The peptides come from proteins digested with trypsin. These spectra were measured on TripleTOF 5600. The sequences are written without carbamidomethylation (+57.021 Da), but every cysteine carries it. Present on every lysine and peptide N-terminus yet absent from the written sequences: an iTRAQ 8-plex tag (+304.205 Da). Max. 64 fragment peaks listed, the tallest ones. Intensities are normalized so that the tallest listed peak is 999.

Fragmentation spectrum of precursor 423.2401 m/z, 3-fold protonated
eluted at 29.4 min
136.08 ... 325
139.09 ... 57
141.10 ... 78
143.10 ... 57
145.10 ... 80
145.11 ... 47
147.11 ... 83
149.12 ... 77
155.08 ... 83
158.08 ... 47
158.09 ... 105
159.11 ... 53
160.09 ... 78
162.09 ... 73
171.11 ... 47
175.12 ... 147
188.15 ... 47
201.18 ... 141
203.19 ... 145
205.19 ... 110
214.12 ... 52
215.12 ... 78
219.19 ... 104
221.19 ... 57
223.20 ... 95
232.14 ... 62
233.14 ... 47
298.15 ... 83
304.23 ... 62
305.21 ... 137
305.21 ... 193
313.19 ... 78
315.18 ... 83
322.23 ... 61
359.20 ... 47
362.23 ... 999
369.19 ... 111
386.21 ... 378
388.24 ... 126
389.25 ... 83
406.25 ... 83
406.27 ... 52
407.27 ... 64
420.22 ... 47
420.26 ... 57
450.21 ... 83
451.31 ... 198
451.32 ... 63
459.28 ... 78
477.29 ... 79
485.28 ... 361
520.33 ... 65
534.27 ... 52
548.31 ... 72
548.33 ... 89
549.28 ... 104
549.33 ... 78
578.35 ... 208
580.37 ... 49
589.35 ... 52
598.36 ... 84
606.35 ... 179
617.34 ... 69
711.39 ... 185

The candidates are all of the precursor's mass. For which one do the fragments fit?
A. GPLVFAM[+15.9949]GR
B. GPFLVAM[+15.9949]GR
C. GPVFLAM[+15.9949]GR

B (GPFLVAM[+15.9949]GR). Matched b and y ions: 5 for A, 7 for B and 5 for C.

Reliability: 99%
Fragment assignments:
ion	m/z
y1-NH3	158.09
y1	175.12
y2-NH3	215.12
y2	232.14
whole tag	305.21
b1	362.23
y4-CH4SO	386.21
y4	450.21
b2	459.28
y5	549.28
a3	578.35
y6-CH4SO	598.36
b3	606.35